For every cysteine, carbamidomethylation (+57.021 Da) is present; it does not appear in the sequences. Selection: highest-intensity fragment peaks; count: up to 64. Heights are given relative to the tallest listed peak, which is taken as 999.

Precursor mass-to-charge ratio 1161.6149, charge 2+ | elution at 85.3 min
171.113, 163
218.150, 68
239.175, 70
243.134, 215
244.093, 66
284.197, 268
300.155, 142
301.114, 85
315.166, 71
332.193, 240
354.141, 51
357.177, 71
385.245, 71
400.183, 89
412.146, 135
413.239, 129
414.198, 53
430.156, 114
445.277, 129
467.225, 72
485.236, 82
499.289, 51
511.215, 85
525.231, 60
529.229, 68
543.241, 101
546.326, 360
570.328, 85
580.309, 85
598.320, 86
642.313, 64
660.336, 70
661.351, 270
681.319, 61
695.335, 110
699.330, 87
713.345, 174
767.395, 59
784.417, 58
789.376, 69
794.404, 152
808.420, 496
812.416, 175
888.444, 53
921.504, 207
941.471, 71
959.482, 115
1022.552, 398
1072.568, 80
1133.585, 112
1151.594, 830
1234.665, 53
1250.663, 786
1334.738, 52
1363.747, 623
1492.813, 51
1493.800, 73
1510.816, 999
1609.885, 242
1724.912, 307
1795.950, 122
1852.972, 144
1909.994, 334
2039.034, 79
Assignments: 218.150 -> y2 +AK, 332.193 -> y3 +N, 445.277 -> y4 +L, 546.326 -> y5 +T, 661.351 -> y6 +D, 808.420 -> y7 +F, 921.504 -> y8 +I, 1022.552 -> y9 +T, 1151.594 -> y10 +E, 1250.663 -> y11 +V, 1363.747 -> y12 +L, 1510.816 -> y13 +F, 1609.885 -> y14 +V, 1724.912 -> y15 +D, 1795.950 -> y16 +A, 1852.972 -> y17 +G, 1909.994 -> y18 +G, 2039.034 -> y19 +E, 171.113 -> b2 +GL, 284.197 -> b3 +L, 413.239 -> b4 +E, 598.320 -> b7 +GGA, 713.345 -> b8 +D, 812.416 -> b9 +V, 959.482 -> b10 +F, 1072.568 -> b11 +L, 315.166 -> y3-NH3, 1133.585 -> y10-H2O, 1492.813 -> y13-H2O, 1493.800 -> y13-NH3, 580.309 -> b7-H2O, 695.335 -> b8-H2O, 794.404 -> b9-H2O, 941.471 -> b10-H2O, 385.245 -> a4, 570.328 -> a7, 784.417 -> a9, 243.134 -> int LE, 244.093 -> int EGG, 300.155 -> int LEG, 301.114 -> int GGAD, 357.177 -> int LEGG
Peptide candidates:
1. GLLEGGADVFLVETIFDTLNAK (99%)
Elemental formula: C106H168N24O34
Calculated monoisotopic mass: 2321.2155 Da
Precursor error: -0.1 ppm
Bond coverage: 19 of 21
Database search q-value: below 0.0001

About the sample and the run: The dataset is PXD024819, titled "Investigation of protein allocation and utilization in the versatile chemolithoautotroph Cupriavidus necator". Species: Cupriavidus necator H16. Sample conditions: strain: H16 (DSM 428); genome: GCA_000009285.2; material: whole cells; setting: chemostat steady state; medium: minimal medium, ammonium limitation (fructose carbon source); dilution rate: 0.25 per hour. Proteolytic enzyme: trypsin. The fragmentation method was HCD, and the measurements were made on Q Exactive HF.